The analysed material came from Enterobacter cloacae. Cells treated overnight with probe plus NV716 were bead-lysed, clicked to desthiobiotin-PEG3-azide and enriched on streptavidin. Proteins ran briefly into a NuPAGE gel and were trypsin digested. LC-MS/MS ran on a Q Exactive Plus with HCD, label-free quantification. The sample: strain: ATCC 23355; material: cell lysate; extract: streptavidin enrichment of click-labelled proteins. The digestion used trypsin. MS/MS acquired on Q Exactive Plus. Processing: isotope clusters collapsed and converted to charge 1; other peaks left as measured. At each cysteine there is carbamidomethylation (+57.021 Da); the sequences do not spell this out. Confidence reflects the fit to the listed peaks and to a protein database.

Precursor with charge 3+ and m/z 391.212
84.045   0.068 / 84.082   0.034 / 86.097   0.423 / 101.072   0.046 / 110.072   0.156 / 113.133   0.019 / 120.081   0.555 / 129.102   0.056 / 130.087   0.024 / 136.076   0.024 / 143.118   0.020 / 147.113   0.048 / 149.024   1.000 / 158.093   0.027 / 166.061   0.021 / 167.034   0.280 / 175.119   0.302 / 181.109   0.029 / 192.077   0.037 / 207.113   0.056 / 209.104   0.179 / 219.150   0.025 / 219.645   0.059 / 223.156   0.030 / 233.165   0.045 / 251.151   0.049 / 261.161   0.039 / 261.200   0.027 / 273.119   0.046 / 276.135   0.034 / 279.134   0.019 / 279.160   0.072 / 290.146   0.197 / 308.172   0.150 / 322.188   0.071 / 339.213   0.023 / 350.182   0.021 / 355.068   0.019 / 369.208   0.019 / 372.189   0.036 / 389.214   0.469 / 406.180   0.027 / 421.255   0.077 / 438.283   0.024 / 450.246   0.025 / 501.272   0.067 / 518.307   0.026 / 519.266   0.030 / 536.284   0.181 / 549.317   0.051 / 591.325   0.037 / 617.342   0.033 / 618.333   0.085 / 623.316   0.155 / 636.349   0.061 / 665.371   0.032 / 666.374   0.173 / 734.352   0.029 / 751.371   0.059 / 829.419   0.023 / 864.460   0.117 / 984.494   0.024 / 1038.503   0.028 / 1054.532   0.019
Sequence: VAHLQSFVDR - 99%
Monoisotopic mass: 1170.6146 Da
Matched intensity: 60%
Bonds covered: 7 of 9
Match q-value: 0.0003
Residues whose order the peaks leave open: V1-H3
Matched peaks:
m/z 120.081: Imm-F
m/z 389.214: y3
m/z 86.097: Imm-L/I
m/z 175.119: y1
m/z 290.146: y2
m/z 536.284: y4
m/z 209.104: int AH
m/z 110.072: Imm-H
m/z 623.316: y5
m/z 308.172: b3
m/z 864.460: y7
m/z 618.333: b6-18
m/z 421.255: b4
m/z 322.188: int AHL
m/z 84.045: Imm-Q-17
m/z 636.349: b6
m/z 751.371: y6
m/z 549.317: b5
m/z 251.151: int HL
m/z 273.119: y2-17
m/z 101.072: Imm-Q
m/z 372.189: y3-17
m/z 223.156: int HL-28
m/z 181.109: int AH-28
m/z 734.352: y6-17
m/z 158.093: y1-17
m/z 450.246: int AHLQ
m/z 984.494: y8-17
m/z 143.118: a2
m/z 1054.532: y9-18